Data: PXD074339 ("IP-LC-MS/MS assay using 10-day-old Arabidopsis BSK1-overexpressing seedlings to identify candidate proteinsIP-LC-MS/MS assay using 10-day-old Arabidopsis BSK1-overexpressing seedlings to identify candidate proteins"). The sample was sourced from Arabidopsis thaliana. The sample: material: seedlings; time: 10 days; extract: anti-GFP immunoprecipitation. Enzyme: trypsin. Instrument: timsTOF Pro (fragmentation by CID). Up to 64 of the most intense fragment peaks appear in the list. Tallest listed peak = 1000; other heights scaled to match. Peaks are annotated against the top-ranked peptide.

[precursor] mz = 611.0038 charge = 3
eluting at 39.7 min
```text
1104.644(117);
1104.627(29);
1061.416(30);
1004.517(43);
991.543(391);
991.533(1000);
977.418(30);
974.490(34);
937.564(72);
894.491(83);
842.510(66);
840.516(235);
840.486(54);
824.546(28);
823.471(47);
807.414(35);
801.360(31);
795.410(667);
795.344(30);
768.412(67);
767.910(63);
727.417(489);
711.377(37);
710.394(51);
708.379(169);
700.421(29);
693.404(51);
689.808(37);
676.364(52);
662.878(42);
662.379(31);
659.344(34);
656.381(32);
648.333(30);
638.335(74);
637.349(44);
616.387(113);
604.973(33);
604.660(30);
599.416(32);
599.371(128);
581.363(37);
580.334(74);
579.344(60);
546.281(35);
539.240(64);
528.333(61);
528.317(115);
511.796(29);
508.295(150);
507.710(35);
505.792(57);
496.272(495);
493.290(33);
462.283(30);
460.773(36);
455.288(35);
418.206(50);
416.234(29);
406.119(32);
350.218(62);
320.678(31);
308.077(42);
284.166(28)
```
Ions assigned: 284.166 -> internal PVS, 460.773 -> b9-NH3(2+), 496.272 -> y9(2+), 508.295 -> y4, 528.317 -> b5, 579.344 -> y5, 599.371 -> b6, 662.379 -> b13(2+), 662.878 -> b13(2+) M+1, 708.379 -> y6, 710.394 -> b7-NH3, 727.417 -> b7, 795.410 -> y7, 823.471 -> b8-NH3, 840.516 -> b8, 894.491 -> y8, 937.564 -> b9, 974.490 -> y9-NH3, 991.533 -> y9, 1104.627 -> y10
Likeliest peptide: (+57.02)-ATGKIAQIPVSEAYLGR
How sure: very weak, 20%
Lower-ranked matches: ATGK(+57.02)IAQIPVSEAYLGR (very weak, 15%); other (moderate, 65%)
Localization is not certain.
Precursor neutral mass: 1829.990 Da